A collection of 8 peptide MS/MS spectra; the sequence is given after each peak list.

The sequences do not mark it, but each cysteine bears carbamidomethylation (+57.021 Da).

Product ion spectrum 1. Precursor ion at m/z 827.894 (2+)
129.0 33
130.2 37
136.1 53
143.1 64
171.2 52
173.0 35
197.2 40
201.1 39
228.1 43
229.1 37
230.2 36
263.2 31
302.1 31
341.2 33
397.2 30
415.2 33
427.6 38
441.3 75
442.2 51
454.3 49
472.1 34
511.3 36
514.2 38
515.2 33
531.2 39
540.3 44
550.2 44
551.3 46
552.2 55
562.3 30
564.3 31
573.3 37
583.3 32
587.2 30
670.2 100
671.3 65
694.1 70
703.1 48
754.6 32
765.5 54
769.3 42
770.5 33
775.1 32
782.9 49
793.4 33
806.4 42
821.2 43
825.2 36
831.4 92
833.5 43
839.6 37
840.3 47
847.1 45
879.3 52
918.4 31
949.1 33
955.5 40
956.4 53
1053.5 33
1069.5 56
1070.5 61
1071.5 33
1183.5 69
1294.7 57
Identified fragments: 441.3 y3, 670.2 y5, 769.3 y6, 840.3 y7, 955.5 y8, 1069.5 y9, 171.2 b2, 228.1 b3, 472.1 b5, 551.3 y4-H2O, 143.1 a2, 136.1 Y immonium
Best hit: VAGDELNDAVTQYMK picked at isotope +1
Reliability: near certain, 98%
Close rivals: none

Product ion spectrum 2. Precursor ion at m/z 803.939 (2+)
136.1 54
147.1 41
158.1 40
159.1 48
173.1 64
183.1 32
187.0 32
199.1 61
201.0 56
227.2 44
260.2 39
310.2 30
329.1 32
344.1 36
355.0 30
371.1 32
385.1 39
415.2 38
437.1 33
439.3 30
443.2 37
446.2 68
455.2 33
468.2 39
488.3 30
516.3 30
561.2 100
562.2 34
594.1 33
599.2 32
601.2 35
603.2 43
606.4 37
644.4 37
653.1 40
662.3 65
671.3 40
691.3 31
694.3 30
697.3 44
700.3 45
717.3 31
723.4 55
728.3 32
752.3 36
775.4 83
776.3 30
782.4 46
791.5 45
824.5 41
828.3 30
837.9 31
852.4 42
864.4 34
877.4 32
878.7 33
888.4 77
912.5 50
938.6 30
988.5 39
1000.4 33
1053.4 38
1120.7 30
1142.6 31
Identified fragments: 147.1 y1, 260.2 y2, 446.2 y4, 561.2 y5, 662.3 y6, 775.4 y7, 888.4 y8, 201.0 b2, 183.1 b2-H2O, 173.1 a2, 562.2 y5+i, 776.3 y7+i
Best hit: SLFNSAVLLTN[+0.9840]GEIK
Reliability: near certain, 99%
Close rivals: none

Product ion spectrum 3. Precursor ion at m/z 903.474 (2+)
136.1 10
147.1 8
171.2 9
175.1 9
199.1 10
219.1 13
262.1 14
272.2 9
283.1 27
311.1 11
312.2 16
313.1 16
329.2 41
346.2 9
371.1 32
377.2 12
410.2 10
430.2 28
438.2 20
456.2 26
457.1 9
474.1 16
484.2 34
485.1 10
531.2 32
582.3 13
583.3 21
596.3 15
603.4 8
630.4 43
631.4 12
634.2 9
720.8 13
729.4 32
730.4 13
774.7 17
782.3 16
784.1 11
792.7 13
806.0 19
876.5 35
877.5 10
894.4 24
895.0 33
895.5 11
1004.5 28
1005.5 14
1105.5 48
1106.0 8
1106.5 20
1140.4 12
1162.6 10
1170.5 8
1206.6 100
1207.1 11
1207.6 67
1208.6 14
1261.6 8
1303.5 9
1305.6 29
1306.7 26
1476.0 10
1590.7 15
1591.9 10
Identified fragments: 175.1 y1, 329.2 y3, 430.2 y4, 531.2 y5, 630.4 y6, 729.4 y7, 876.5 y8, 1004.5 y9, 1105.5 y10, 1206.6 y11, 1305.6 y12, 1590.7 y15, 311.1 y3-H2O, 312.2 y3-NH3, 199.1 b2-NH3, 313.1 b3-H2O, 371.1 b4-NH3, 484.2 b5-NH3, 582.3 b6-H2O, 583.3 b6-NH3, 894.4 prec-H2O²⁺, 485.1 b5-NH3+i, 631.4 y6+i, 730.4 y7+i, 877.5 y8+i, 1005.5 y9+i, 1306.7 y12+i, 1591.9 y15+i
Best hit: QSN[+0.9840]GLVTTQFVVTTPGR
Reliability: very likely, 90%
Close rivals: none

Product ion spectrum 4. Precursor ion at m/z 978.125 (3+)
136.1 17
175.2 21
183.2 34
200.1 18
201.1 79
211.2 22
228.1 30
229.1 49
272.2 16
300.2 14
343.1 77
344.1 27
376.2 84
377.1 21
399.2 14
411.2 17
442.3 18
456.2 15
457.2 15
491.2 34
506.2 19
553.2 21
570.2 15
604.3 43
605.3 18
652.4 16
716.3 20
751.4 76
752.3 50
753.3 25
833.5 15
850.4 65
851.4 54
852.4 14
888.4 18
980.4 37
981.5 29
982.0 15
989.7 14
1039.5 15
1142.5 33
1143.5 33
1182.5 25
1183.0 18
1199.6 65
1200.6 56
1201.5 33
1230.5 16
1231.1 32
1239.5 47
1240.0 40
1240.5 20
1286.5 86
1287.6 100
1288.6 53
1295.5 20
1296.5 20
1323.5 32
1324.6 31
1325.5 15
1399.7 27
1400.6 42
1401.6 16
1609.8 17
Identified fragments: 175.2 y1, 376.2 y3, 491.2 y4, 604.3 y5, 751.4 y6, 850.4 y7, 1142.5 y9, 1199.6 y10, 1286.5 y11, 1399.7 y12, 1609.8 y14, 1239.5 y22²⁺, 229.1 b2, 343.1 b3, 456.2 b4, 570.2 b5, 1323.5 b12, 272.2 y2-NH3, 211.2 b2-H2O, 553.2 b5-NH3, 201.1 a2, 1182.5 y21²⁺ or y10-NH3, 1230.5 y22-NH3²⁺ or y22-H2O²⁺, 1295.5 y23²⁺ or a12, 136.1 Y immonium, 377.1 y3+i, 605.3 y5+i, 1200.6 y10+i, 1324.6 b12+i
Best hit: DLNINGTQDSNEPIISGYEVFLDSNR with a sodium ion in place of a proton (+21.982 Da); the site is not settled
Reliability: very likely, 90%
Close rivals: none

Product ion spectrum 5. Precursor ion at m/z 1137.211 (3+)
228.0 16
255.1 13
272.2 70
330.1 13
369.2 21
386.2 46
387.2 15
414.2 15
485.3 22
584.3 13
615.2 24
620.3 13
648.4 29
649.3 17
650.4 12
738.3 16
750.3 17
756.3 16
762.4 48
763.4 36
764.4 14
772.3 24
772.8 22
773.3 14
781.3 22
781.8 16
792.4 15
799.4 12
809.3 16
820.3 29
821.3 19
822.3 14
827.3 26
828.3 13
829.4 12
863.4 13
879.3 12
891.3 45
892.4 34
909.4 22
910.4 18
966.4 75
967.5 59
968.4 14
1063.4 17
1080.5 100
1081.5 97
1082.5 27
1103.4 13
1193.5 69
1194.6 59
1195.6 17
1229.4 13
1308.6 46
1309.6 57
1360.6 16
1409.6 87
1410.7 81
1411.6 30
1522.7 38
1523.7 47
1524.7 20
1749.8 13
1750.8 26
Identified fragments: 386.2 y3, 485.3 y4, 648.4 y5, 762.4 y6, 909.4 y7, 966.4 y8, 1080.5 y9, 1193.5 y10, 1308.6 y11, 1409.6 y12, 1522.7 y13, 1749.8 y16, 820.3 b7, 891.3 b8, 1103.4 b10, 1360.6 b13, 781.3 b15²⁺, 255.1 y2-NH3, 369.2 y3-NH3, 1063.4 y9-NH3, 1229.4 b12-H2O, 792.4 a7, 863.4 a8, 272.2 y2 or b3, 879.3 b18-NH3²⁺ or b18-H2O²⁺, 387.2 y3+i, 821.3 b7+i, 967.5 y8+i, 1194.6 y10+i, 1410.7 y12+i
Best hit: AAEYM[+15.9949]THAPN[+0.9840]GSINSVGGIITDINGFNYVNPR
Reliability: very likely, 85%
Close rivals: anything else (long shot, 15%)

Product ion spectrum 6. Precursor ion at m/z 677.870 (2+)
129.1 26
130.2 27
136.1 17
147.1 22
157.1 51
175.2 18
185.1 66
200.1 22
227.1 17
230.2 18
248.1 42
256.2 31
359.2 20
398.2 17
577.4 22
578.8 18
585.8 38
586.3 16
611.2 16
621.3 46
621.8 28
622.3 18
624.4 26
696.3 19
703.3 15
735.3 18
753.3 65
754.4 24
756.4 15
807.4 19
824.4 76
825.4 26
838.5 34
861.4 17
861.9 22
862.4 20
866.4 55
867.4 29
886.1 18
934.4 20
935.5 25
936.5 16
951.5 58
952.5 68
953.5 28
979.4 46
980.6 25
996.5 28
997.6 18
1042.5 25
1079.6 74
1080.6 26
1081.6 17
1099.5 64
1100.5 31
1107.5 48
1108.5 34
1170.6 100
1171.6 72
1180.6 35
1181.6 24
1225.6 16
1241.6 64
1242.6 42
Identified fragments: 147.1 y1, 248.1 y2, 824.4 y7, 952.5 y8, 1099.5 y9, 1170.6 y10, 585.8 y10²⁺, 1241.6 y11, 621.3 y11²⁺, 185.1 b2, 256.2 b3, 866.4 b8, 979.4 b9, 1107.5 b10, 129.1 y1-H2O, 230.2 y2-H2O, 359.2 y3-NH3, 807.4 y7-NH3, 934.4 y8-H2O, 935.5 y8-NH3, 157.1 a2, 735.3 b7-H2O or y6-H2O, 753.3 y6 or b7, 825.4 y7+i, 867.4 b8+i, 936.5 y8-NH3+i, 953.5 y8+i, 980.6 b9+i, 1100.5 y9+i, 1108.5 b10+i, 1171.6 y10+i, 1242.6 y11+i
Best hit: IAAFQAEILQTK plus a sodium ion in place of a proton (+21.982 Da), site not determined
Reliability: very likely, 90%
Close rivals: none

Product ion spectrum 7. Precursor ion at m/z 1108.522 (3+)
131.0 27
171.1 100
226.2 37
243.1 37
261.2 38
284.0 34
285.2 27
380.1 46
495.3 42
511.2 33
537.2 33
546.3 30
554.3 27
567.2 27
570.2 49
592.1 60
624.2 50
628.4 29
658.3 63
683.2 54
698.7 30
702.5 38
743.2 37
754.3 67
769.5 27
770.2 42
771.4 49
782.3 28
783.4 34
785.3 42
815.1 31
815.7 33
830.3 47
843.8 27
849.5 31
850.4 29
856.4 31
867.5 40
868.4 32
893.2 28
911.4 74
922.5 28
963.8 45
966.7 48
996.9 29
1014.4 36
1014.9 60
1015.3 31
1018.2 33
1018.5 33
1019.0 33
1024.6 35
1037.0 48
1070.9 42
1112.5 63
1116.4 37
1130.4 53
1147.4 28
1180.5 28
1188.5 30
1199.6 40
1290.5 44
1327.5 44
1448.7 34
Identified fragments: 554.3 y4, 683.2 y5, 782.3 y6, 911.4 y7, 1024.6 y8, 1327.5 y11, 843.8 y14²⁺, 1014.4 y17²⁺, 1070.9 y18²⁺, 171.1 b2, 284.0 b3, 922.5 b9, 1180.5 y10-H2O, 867.5 b16-H2O²⁺, 893.2 y7-H2O or y15-NH3²⁺
Best hit: AVLQPQNGNFLIPEDDEDESSIEVEQNHR picked at isotope +1
Reliability: very likely, 90%
Close rivals: none

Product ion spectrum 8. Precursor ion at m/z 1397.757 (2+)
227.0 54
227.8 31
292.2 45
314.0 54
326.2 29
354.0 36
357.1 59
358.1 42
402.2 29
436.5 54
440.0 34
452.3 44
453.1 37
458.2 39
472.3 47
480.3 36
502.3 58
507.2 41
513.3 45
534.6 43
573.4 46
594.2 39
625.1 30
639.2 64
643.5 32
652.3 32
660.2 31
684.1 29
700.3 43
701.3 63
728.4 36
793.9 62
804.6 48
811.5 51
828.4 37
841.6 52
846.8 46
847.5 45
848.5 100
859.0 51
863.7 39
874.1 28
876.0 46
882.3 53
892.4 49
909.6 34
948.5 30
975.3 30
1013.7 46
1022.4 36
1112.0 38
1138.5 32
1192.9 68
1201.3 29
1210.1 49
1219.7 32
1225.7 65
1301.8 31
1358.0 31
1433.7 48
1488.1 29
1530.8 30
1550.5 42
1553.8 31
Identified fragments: 357.1 y3, 458.2 y4, 643.5 y6, 700.3 y7, 847.5 y8, 975.3 y9, 1358.0 y13, 1553.8 y15, 1225.7 y23²⁺, 684.1 b6, 326.2 b3-H2O
Best hit: EDVLNIIEAENPVGIIVQFGGQTPLK picked at isotope +1
Reliability: very likely, 90%
Close rivals: none

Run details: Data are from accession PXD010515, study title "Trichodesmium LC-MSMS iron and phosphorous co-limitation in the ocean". The sample is from Trichodesmium erythraeum IMS101. The sample: strain: IMS101. Protein digestion was performed with trypsin. Run on Orbitrap Fusion. Fragment m/z values are accurate only to about 0.5.